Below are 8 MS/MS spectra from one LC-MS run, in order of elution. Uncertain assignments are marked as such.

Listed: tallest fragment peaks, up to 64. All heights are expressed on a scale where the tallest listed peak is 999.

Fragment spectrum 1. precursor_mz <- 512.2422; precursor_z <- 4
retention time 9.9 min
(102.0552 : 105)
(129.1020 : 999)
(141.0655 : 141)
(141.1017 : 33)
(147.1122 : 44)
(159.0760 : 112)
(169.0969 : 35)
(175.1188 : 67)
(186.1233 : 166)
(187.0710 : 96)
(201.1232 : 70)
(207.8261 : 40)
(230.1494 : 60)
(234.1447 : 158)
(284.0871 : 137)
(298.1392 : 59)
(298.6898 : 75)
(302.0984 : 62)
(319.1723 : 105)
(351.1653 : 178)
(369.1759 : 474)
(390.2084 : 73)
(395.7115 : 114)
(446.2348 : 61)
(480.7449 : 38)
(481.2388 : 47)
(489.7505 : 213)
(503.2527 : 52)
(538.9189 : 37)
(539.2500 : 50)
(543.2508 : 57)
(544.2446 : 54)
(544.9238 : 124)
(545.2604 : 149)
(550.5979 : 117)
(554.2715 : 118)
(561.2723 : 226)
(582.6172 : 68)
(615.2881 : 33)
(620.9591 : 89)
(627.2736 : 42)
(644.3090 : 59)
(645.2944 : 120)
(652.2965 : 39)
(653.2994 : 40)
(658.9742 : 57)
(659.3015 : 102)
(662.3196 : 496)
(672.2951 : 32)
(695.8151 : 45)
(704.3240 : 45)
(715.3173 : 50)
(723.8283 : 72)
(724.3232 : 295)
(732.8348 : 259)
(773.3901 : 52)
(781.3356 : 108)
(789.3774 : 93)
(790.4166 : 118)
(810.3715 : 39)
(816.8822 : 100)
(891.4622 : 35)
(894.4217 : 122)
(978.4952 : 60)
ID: ADD(-h2o)LGKGGNEESTKTGNAGSR
How sure: leaning
Other contenders: AD(-h2o)DLGKGGNEESTKTGNAGSR (doubtful)
Measured neutral mass: 2044.940 Da
Interpreted peaks for the leading candidate: 102.0552 is immonium E, 159.0760 is a2, 175.1188 is y1, 186.1233 is GK internal, 187.0710 is b2, 230.1494 is TK internal, 284.0871 is b3, 319.1723 is y3, 390.2084 is y4, 395.7115 is y8²⁺, 446.2348 is y9²⁺, 480.7449 is y10-H2O²⁺, 481.2388 is y10-NH3²⁺, 489.7505 is y10²⁺, 544.2446 is y6-NH3, 550.5979 is y17³⁺, 554.2715 is y11²⁺, 561.2723 is y6, 644.3090 is y7-H2O, 645.2944 is y7-NH3, 658.9742 is y20³⁺, 662.3196 is y7, 695.8151 is y14-NH3²⁺, 704.3240 is y14²⁺, 723.8283 is y15-H2O²⁺, 724.3232 is y15-NH3²⁺, 732.8348 is y15²⁺, 773.3901 is y8-NH3, 790.4166 is y8, 810.3715 is b9, 816.8822 is y17-NH3²⁺, 891.4622 is y9, 978.4952 is y10

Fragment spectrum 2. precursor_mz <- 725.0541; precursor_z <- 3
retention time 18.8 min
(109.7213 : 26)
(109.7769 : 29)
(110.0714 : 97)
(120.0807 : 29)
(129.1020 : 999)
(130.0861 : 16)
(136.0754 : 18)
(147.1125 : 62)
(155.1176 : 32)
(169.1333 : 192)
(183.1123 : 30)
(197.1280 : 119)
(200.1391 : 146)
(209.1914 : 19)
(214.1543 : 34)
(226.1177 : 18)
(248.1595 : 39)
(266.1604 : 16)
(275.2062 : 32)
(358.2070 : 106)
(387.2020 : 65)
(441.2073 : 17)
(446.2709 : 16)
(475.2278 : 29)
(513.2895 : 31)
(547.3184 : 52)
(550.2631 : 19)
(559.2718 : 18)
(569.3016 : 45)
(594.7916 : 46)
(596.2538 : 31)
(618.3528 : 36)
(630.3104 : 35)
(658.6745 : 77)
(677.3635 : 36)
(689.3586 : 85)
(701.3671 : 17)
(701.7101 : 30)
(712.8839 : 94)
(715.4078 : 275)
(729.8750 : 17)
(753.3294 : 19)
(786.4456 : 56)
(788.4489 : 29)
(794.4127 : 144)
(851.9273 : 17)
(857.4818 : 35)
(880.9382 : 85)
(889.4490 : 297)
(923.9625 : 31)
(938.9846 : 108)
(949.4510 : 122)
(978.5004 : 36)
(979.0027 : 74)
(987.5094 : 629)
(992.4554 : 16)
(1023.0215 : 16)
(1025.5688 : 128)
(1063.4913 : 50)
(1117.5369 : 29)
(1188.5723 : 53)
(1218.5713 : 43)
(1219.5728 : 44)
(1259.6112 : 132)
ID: AKPVW(kyn)YAGRDPAAAPATGNKK
How sure: fairly confident
Modifications: oxidation to kynurenine on W5
Backbone bonds with an ion: 15 of 20
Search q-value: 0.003
Measured neutral mass: 2172.140 Da
Interpreted peaks: 129.1020 is y1-H2O, 130.0861 is y1-NH3, 136.0754 is immonium Y, 147.1125 is y1, 169.1333 is PV-CO internal, 183.1123 is b2-NH3, 197.1280 is PV internal, 200.1391 is b2, 275.2062 is y2, 358.2070 is y7²⁺, 387.2020 is PVW(kyn) internal, 441.2073 is PATGN internal, 446.2709 is y4, 513.2895 is y11²⁺, 547.3184 is y5, 550.2631 is PVW(kyn)Y internal, 569.3016 is b5-NH3, 618.3528 is y6, 658.6745 is y19³⁺, 677.3635 is y14²⁺, 712.8839 is y15²⁺, 715.4078 is y7, 729.8750 is b14²⁺, 786.4456 is y8, 794.4127 is y16²⁺, 857.4818 is y9, 880.9382 is y17-NH3²⁺, 889.4490 is y17²⁺, 938.9846 is y18²⁺, 978.5004 is y19-H2O²⁺, 979.0027 is y19-NH3²⁺, 987.5094 is y19²⁺, 1025.5688 is y11

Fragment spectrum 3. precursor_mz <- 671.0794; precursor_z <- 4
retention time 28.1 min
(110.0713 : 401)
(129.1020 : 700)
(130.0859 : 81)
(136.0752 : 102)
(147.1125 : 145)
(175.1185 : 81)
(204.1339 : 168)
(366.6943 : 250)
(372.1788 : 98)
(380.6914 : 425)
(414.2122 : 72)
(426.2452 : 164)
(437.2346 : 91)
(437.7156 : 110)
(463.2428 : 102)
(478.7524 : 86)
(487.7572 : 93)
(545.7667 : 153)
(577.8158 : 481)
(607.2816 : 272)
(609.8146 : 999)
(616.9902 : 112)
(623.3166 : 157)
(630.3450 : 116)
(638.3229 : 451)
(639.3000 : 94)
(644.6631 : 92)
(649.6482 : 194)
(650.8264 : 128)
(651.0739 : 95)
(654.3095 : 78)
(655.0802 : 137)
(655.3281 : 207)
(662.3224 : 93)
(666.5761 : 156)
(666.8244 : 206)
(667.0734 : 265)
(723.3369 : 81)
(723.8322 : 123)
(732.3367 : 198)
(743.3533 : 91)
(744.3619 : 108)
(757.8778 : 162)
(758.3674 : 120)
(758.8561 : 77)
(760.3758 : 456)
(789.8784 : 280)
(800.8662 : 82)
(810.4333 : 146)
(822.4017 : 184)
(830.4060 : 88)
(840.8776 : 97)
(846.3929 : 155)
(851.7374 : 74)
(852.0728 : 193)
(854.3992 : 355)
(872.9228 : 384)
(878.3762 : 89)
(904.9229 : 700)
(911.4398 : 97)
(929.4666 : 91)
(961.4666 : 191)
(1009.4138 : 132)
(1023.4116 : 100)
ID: KW(diox)IYHLTEGSTDLRTEGRPDM(ox)K
How sure: doubtful
Measured neutral mass: 2680.288 Da
Interpreted peaks: 110.0713 is immonium H, 129.1020 is y1-H2O, 130.0859 is y1-NH3, 136.0752 is immonium Y, 147.1125 is y1, 372.1788 is b5-NH3²⁺, 380.6914 is b5²⁺, 414.2122 is IYH internal, 437.2346 is b6²⁺, 478.7524 is b7-H2O²⁺, 487.7572 is b7²⁺, 577.8158 is y10-CH4SO²⁺, 609.8146 is y10²⁺, 623.3166 is b4, 655.0802 is precursor-CH4SO⁴⁺, 655.3281 is precursor-CH4SO⁴⁺ isotope, 662.3224 is y5, 666.5761 is precursor-H2O⁴⁺, 666.8244 is precursor-NH3⁴⁺, 667.0734 is precursor-NH3⁴⁺ isotope, 723.3369 is b12-H2O²⁺, 723.8322 is b12-NH3²⁺, 732.3367 is b12²⁺, 743.3533 is b5-NH3, 757.8778 is y14-CH4SO²⁺, 760.3758 is b5, 789.8784 is y14²⁺, 822.4017 is y15-CH4SO²⁺, 851.7374 is y21³⁺, 852.0728 is y21³⁺ isotope, 854.3992 is y15²⁺, 872.9228 is y16-CH4SO²⁺, 904.9229 is y16²⁺, 929.4666 is y17-CH4SO²⁺, 961.4666 is y17²⁺

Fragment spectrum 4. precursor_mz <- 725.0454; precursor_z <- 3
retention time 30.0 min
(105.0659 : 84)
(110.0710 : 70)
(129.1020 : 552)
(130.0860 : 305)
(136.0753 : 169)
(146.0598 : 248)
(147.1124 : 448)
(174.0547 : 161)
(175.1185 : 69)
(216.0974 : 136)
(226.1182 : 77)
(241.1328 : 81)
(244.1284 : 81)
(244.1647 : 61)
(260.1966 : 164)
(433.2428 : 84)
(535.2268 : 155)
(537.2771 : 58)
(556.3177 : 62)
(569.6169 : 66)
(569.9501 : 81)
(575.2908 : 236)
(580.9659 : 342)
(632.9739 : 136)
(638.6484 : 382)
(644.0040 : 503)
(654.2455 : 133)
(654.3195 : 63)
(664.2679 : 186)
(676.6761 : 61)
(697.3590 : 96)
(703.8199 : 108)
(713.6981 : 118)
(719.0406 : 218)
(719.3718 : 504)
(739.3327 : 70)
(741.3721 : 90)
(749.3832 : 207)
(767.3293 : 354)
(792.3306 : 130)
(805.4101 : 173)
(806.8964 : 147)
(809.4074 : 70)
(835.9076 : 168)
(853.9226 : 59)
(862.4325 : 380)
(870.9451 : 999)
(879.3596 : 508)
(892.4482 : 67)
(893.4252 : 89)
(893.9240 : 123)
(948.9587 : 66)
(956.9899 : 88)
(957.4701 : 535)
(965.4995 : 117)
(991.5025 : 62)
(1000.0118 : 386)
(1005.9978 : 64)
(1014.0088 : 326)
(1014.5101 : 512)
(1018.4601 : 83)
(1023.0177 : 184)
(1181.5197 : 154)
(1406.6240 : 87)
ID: KDVGRPQPGRENFQNW(kyn)LK
How sure: tentative
Measured neutral mass: 2172.114 Da
Interpreted peaks: 129.1020 is y1-H2O, 130.0860 is y1-NH3, 147.1124 is y1, 226.1182 is b2-H2O, 244.1284 is b2, 260.1966 is y2, 433.2428 is y3-NH3, 556.3177 is b5, 644.0040 is y16³⁺, 719.0406 is precursor-H2O³⁺, 719.3718 is precursor-NH3³⁺, 805.4101 is b14²⁺, 809.4074 is y13²⁺, 853.9226 is b15-NH3²⁺, 862.4325 is b15²⁺, 948.9587 is b16-NH3²⁺, 956.9899 is y16-NH3²⁺, 957.4701 is b16²⁺, 965.4995 is y16²⁺, 1014.0088 is b17²⁺, 1014.5101 is y17-NH3²⁺, 1023.0177 is y17²⁺

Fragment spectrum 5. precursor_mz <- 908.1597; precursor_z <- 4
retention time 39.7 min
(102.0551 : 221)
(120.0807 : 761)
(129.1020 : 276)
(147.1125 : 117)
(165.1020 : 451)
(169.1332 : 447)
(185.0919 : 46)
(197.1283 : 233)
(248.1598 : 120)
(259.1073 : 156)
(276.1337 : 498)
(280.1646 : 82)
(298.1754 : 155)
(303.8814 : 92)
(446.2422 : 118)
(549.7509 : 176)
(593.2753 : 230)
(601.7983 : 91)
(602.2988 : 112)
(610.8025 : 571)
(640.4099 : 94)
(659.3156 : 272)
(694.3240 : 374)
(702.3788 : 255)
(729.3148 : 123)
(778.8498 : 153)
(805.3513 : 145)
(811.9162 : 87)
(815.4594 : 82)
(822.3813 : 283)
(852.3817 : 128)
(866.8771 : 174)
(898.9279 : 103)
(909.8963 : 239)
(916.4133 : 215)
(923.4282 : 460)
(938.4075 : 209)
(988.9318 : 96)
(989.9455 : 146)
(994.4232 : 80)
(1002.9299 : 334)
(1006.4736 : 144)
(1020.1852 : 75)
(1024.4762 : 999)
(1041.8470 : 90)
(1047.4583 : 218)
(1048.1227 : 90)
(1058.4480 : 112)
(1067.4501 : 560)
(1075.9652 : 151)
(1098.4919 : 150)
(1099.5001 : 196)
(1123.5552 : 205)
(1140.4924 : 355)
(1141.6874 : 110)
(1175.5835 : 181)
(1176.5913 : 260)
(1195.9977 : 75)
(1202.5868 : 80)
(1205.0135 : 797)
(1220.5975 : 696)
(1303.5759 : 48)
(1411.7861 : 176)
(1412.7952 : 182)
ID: FQPSTVHDYRQEEDVFDGEEPVTTQTSEETK as its M+1 isotope
How sure: confident
Modifications: none
Backbone bonds with an ion: 15 of 30
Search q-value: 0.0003
Measured neutral mass: 3628.610 Da (M+1 peak)
Interpreted peaks: 102.0551 is immonium E, 120.0807 is immonium F, 129.1020 is y1-H2O, 147.1125 is y1, 169.1332 is PV-CO internal, 185.0919 is PS internal, 197.1283 is PV internal, 248.1598 is y2, 259.1073 is b2-NH3, 276.1337 is b2, 280.1646 is PVT-H2O internal, 298.1754 is PVT internal, 593.2753 is y5, 601.7983 is y11-H2O²⁺, 602.2988 is y11-H2O²⁺ isotope, 610.8025 is y11²⁺, 694.3240 is y6, 805.3513 is y7-NH3, 822.3813 is y7, 866.8771 is b14²⁺, 916.4133 is b15²⁺, 923.4282 is y8, 989.9455 is b16²⁺, 1006.4736 is y9-H2O, 1024.4762 is y9, 1047.4583 is b17²⁺, 1058.4480 is b9-NH3, 1067.4501 is b18-NH3²⁺, 1075.9652 is b18²⁺, 1140.4924 is b19²⁺, 1195.9977 is b20-H2O²⁺, 1202.5868 is y11-H2O, 1205.0135 is b20²⁺, 1220.5975 is y11

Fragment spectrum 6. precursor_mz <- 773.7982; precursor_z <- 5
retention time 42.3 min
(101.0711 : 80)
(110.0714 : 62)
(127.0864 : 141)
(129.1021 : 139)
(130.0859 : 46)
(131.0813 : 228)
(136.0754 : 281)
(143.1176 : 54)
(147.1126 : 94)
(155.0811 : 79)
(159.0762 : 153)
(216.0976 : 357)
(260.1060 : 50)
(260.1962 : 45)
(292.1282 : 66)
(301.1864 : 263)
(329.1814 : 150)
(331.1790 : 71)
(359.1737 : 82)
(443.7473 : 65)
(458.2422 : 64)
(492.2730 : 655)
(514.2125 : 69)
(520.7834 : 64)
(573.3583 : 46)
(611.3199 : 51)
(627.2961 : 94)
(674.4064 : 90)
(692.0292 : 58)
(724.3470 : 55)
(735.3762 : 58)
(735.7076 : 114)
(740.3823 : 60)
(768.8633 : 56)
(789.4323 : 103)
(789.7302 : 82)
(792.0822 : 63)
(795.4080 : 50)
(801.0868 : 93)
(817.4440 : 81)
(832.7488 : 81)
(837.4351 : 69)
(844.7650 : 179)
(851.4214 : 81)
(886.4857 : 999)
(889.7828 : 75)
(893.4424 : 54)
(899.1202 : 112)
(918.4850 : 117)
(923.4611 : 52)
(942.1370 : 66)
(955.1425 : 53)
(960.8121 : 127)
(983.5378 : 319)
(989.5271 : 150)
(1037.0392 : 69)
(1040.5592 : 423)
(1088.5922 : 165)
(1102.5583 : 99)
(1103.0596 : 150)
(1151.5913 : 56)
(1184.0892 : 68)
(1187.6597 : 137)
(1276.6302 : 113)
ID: SAGLPSHSSVISQHSKGSKSPDLLMYQGPPDTAEIIK as its M+2 isotope
How sure: fairly confident
Modifications: none
Backbone bonds with an ion: 15 of 36
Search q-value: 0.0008
Measured neutral mass: 3863.955 Da (M+2 peak)
Interpreted peaks: 101.0711 is immonium Q, 110.0714 is immonium H, 127.0864 is GP-CO internal, 129.1021 is y1-H2O, 130.0859 is y1-NH3, 131.0813 is a2, 136.0754 is immonium Y, 147.1126 is y1, 155.0811 is GP internal, 159.0762 is b2, 216.0976 is b3, 260.1962 is y2, 292.1282 is YQ internal, 301.1864 is a4, 329.1814 is b4, 443.7473 is y8²⁺, 492.2730 is y9²⁺, 514.2125 is PDTAE internal, 520.7834 is y10²⁺, 573.3583 is y5, 627.2961 is PDTAEI internal, 674.4064 is y6, 789.4323 is y7, 801.0868 is b24³⁺, 844.7650 is b25³⁺, 886.4857 is y8, 899.1202 is b26³⁺, 923.4611 is b10, 960.8121 is b28³⁺, 983.5378 is y9, 1040.5592 is y10, 1151.5913 is y11-NH3

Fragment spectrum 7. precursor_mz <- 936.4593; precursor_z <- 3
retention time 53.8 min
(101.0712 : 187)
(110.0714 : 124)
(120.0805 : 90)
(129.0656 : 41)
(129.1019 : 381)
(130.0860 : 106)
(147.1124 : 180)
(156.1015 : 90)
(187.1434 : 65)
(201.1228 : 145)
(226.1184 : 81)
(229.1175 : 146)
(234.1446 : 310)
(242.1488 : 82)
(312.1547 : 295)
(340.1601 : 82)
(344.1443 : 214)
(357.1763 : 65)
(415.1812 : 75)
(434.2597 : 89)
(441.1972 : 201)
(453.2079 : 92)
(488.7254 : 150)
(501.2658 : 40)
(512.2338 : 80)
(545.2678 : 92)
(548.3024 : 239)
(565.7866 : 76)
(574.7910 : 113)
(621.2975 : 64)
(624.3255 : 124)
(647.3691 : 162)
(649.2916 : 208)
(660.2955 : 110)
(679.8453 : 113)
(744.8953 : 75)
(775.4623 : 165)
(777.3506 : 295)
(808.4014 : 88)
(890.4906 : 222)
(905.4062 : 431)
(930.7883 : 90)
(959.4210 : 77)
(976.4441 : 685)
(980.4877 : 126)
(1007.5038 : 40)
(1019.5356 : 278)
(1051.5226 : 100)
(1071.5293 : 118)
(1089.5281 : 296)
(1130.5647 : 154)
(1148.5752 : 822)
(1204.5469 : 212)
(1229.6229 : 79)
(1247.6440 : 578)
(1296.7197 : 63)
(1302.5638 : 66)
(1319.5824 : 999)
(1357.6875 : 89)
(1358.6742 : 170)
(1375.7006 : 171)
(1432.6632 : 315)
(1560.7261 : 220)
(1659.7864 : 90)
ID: KDVC(cam)TELDAHKIQVQDLM(ox)QQLEK and a sodium ion in place of a proton (+21.982 Da), position not fixed by the fragments
How sure: tentative
Measured neutral mass: 2806.356 Da
Interpreted peaks: 101.0712 is immonium Q, 110.0714 is immonium H, 129.1019 is y1-H2O, 130.0860 is y1-NH3, 147.1124 is y1, 201.1228 is LD-CO internal, 226.1184 is b2-H2O, 229.1175 is LD internal, 242.1488 is IQ internal, 357.1763 is QDL internal, 565.7866 is y9-H2O²⁺, 574.7910 is y9²⁺, 624.3255 is y10²⁺, 660.2955 is b11²⁺, 679.8453 is y11-NH3²⁺, 744.8953 is y12²⁺, 930.7883 is precursor-NH3³⁺, 1130.5647 is y9-H2O, 1148.5752 is y9, 1229.6229 is y10-H2O, 1247.6440 is y10, 1302.5638 is b11-NH3, 1319.5824 is b11, 1357.6875 is y11-H2O, 1358.6742 is y11-NH3, 1375.7006 is y11, 1432.6632 is b12, 1560.7261 is b13, 1659.7864 is b14

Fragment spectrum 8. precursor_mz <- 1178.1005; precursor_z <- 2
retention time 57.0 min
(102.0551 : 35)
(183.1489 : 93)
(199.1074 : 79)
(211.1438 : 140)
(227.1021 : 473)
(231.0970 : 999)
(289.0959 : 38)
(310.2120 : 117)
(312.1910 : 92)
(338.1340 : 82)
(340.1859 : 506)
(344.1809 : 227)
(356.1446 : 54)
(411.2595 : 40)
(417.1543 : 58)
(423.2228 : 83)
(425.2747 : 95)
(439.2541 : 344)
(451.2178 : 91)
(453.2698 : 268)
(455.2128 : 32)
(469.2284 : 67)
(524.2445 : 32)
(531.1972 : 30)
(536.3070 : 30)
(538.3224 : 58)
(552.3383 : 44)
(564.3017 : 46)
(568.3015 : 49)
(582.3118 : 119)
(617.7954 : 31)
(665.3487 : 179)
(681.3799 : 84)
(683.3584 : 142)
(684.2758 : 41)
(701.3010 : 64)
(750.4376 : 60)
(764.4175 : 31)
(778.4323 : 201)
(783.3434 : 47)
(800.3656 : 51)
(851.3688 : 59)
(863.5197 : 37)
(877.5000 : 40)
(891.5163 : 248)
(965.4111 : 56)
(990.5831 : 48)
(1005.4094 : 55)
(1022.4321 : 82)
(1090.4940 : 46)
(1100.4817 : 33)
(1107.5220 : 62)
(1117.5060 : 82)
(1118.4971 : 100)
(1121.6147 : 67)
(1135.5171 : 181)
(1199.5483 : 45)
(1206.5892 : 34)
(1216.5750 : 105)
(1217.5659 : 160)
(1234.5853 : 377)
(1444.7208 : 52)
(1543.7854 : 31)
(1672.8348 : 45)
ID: YASIC(cam)QQNGIVPIVEPEILPD
How sure: confident
Modifications: carbamidomethylation on C5
Backbone bonds with an ion: 10 of 20
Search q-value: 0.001
Measured neutral mass: 2354.186 Da
Interpreted peaks: 102.0551 is immonium E, 183.1489 is PI-CO internal, 199.1074 is EP-CO internal, 211.1438 is PI internal, 227.1021 is EP internal, 231.0970 is y2, 289.0959 is C(cam)Q internal, 310.2120 is IVP internal, 338.1340 is EPE-H2O internal, 340.1859 is PEI internal, 344.1809 is y3, 356.1446 is EPE internal, 417.1543 is C(cam)QQ internal, 439.2541 is y4-H2O, 453.2698 is PEIL internal, 455.2128 is VEPE internal, 469.2284 is EPEI internal, 531.1972 is C(cam)QQN internal, 536.3070 is PIVEP internal, 568.3015 is y5-H2O, 665.3487 is y6-H2O, 683.3584 is y6, 851.3688 is b7, 965.4111 is b8, 1005.4094 is b9-NH3, 1022.4321 is b9, 1107.5220 is a10, 1117.5060 is b10-H2O, 1118.4971 is b10-NH3, 1121.6147 is y10, 1135.5171 is b10, 1206.5892 is a11, 1216.5750 is b11-H2O, 1217.5659 is b11-NH3, 1234.5853 is b11, 1444.7208 is b13, 1543.7854 is b14, 1672.8348 is b15

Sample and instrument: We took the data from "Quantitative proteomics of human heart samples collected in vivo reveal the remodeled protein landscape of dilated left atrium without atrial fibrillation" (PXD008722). Source species: Homo sapiens. The sample: material: right atrium biopsy; clinical group: mitral valve regurgitation; fraction: 2. Enzymatic digestion was performed using trypsin. The instrument was Q Exactive, and the fragmentation method was HCD.